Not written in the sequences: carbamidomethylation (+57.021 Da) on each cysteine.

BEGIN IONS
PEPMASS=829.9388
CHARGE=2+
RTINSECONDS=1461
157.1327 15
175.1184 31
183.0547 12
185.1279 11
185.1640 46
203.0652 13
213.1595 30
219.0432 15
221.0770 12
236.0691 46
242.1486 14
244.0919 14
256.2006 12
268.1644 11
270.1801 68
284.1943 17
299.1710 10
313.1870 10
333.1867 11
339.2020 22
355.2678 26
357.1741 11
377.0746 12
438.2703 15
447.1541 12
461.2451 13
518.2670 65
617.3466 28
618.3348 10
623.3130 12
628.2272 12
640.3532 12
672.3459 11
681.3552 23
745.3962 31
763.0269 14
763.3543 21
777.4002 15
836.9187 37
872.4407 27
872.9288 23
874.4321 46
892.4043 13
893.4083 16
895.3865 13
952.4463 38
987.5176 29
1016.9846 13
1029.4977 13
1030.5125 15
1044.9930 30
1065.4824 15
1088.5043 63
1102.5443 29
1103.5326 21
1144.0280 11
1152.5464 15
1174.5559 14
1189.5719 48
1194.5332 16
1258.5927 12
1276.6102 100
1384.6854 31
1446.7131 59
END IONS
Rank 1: VIGLSSDLQ(deam)QVGGASAR (confidence 0.98)
Modifications: deamidation on Q9 | Precursor error: -0.3 ppm | Explained intensity: 44% | Bonds covered: 12 of 16 | Source protein: Eukaryotic translation initiation factor 3 subunit F (EIF3F, O00303) | Species: Homo sapiens | Measured neutral mass: 1657.863 Da
Explained peaks:
175.12 → y1
185.16 → a2
203.07 → internal SD
213.16 → b2
270.18 → b3
284.19 → internal IGL
333.19 → y3
357.17 → internal Q(deam)QV
461.25 → y5
518.27 → y6
745.40 → y8
874.43 → y9
987.52 → y10
1102.54 → y11
1189.57 → y12
1258.59 → y13-18
1276.61 → y13
1446.71 → y15

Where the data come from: The sample originates from Homo sapiens. Sample conditions: run type: fraction series; strain: Jurkat; material: cell lysate; extract: ubiquitinated peptides (COFRADIC enrichment); method: Q Exactive. Digested with trypsin. Fragmentation used: HCD.